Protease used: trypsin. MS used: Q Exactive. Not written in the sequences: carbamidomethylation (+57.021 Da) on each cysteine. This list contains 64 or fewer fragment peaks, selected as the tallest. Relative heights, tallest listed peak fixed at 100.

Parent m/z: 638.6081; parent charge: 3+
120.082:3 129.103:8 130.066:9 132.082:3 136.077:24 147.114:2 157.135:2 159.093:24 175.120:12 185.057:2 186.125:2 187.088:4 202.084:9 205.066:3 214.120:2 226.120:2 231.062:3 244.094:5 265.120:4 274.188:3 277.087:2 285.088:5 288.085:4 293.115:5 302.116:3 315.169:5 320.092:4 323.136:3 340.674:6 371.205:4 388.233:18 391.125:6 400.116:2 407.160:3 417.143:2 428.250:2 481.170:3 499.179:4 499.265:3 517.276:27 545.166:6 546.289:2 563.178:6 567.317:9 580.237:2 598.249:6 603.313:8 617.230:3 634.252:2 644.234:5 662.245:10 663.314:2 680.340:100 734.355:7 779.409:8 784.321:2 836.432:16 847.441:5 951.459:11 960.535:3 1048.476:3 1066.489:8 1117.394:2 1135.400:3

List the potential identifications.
{"GGEM(ox)GDVWDDGVYENVR": "99%"}

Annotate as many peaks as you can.
immonium Y: 136.077
immonium W: 159.093
y1: 175.120
internal-NV-CO: 186.125
internal-M(ox)G: 205.066
internal-NV: 214.120
internal-DD: 231.062
b3: 244.094
internal-YE-CO: 265.120
y2: 274.188
internal-EM(ox): 277.087
internal-DDG: 288.085
internal-YE: 293.115
internal-WD: 302.116
internal-M(ox)GD: 320.092
y5++: 340.674
y3-NH3: 371.205
y3: 388.233
internal-YEN: 407.160
internal-WDD: 417.143
b6-CH4SO: 499.179
y4-H2O: 499.265
y4: 517.276
b6-H2O: 545.166
b6: 563.178
b7-CH4SO: 598.249
a7: 634.252
b7-H2O: 644.234
b7: 662.245
y5-NH3: 663.314
y5: 680.340
y6: 779.409
y7: 836.432
y8: 951.459
y9-H2O: 1048.476
y9: 1066.489
b11-H2O: 1117.394
b11: 1135.400

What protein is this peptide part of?
Thiohydroximate-O-sulfate sulfur/sulfate-lyase (nitrile-forming) NSP1 (NSP1, Q9SDM9), residues 9 to 25 (not unique: other genes encoding it, 2).